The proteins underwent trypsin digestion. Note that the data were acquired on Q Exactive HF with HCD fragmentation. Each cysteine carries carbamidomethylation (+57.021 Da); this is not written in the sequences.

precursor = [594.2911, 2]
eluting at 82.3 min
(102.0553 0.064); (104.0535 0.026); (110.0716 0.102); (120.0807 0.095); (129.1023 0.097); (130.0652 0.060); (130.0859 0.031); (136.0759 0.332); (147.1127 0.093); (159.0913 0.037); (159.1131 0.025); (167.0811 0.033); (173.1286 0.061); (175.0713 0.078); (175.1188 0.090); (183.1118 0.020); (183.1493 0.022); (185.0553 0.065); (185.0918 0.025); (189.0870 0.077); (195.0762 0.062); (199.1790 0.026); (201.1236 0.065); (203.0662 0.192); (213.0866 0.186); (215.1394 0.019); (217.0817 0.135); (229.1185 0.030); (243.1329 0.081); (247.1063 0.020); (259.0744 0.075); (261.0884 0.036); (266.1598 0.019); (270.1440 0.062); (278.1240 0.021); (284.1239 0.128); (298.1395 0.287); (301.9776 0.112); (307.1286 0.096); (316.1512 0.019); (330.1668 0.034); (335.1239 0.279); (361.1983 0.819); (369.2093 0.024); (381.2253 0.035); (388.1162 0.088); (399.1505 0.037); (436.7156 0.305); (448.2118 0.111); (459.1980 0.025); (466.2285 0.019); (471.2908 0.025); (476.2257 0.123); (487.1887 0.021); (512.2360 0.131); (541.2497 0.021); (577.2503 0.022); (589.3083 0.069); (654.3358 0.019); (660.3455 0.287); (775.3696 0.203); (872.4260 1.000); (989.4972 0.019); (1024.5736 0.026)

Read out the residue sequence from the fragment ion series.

Precursor record: m/z 594.2911 | charge 2+ | neutral mass 1186.568 Da.

From the C-terminus, the y series, with water plus one proton (19.018) as its origin:
y1 175.1188: +156.1010 = R
y2 361.1983: +186.0795 = W
y3 476.2257: +115.0274 = D
y4 589.3083: +113.0826 = L/I
y5 660.3455: +71.0372 = A
y6 775.3696: +115.0241 = D
y7 872.4260: +97.0564 = P
From the final y ion to the full peptide (MH+): 315.15 = an unresolved gap

Starting from a proton (1.007), the b series reads from the N-terminus:
b2 203.0662: +202.0589 = a gap that fits A + M, or D + S (order open)
b3 316.1512: +113.0850 = L/I

Together the steps give [gap 202.0589]LPDALDWR, with each open stretch written as its mass. I and L are not distinguished.

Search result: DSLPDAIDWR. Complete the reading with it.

DS accounts for the 202.0589 gap (calc. 202.059).
The peptide's calculated mass is 1186.562 Da.

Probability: 99%
Assignments: 159.0913 W immonium, 173.1286 internal-SL-CO, 175.0713 a2, 175.1188 y1, 183.1118 internal-SL-H2O, 185.0553 b2-H2O, 185.0918 internal-PD-CO, 201.1236 internal-SL, 203.0662 b2, 213.0866 internal-PD, 229.1185 internal-ID, 284.1239 internal-PDA, 298.1395 b3-H2O, 316.1512 b3, 361.1983 y2, 436.7156 y7++, 459.1980 y3-NH3, 476.2257 y3, 512.2360 internal-PDAID, 589.3083 y4, 660.3455 y5, 775.3696 y6, 872.4260 y7